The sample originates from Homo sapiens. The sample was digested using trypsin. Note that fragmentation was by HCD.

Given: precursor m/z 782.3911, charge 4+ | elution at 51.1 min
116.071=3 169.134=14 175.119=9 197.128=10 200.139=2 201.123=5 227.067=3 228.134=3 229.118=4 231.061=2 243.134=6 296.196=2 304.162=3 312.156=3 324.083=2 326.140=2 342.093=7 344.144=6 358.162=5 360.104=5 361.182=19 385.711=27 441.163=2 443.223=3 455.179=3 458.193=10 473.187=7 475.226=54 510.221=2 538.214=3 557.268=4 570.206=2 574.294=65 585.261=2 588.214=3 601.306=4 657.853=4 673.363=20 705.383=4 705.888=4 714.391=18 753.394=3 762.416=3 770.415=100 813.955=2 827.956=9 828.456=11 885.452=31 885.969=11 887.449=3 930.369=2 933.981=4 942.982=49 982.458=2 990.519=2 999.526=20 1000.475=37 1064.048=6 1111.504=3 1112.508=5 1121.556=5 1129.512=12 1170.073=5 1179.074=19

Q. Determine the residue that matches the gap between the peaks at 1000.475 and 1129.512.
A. Peak-to-peak difference 129.037; matches glutamate (E), residue mass 129.043.

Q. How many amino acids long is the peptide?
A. 27 residues in total.

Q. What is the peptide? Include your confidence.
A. {"EGVRVNNRFELINIDDLEDDPVVNGER": "firm"}

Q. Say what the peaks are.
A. 169.134 is int. PV-28 | 175.119 is y1 | 197.128 is int. PV | 200.139 is int. IN-28 | 201.123 is int. ID-28 | 228.134 is int. IN | 229.118 is int. ID | 231.061 is int. DD | 243.134 is int. EL | 296.196 is int. PVV | 304.162 is y2 | 312.156 is int. DPV | 342.093 is int. EDD-18 | 344.144 is int. IDD | 358.162 is int. DLE | 360.104 is int. EDD | 361.182 is y3 | 385.711 is y7^2 | 443.223 is y8^2 | 473.187 is int. DDLE | 475.226 is y4 | 557.268 is y5-17 | 574.294 is y5 | 601.306 is b10^2 | 657.853 is b11^2 | 673.363 is y6 | 705.383 is b12-18^2 | 705.888 is b12-18^2 isotope | 714.391 is b12^2 | 753.394 is y7-17 | 770.415 is y7 | 827.956 is b14^2 | 828.456 is b14^2 isotope | 933.981 is b16-18^2 | 942.982 is b16^2 | 982.458 is y9-18 | 990.519 is b17-18^2 | 999.526 is b17^2 | 1000.475 is y9 | 1064.048 is b18^2 | 1111.504 is y10-18 | 1121.556 is b19^2 | 1129.512 is y10 | 1170.073 is b20-18^2 | 1179.074 is b20^2

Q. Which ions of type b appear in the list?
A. b10, b11, b12, b14, b16, b17, b18, b19 and b20.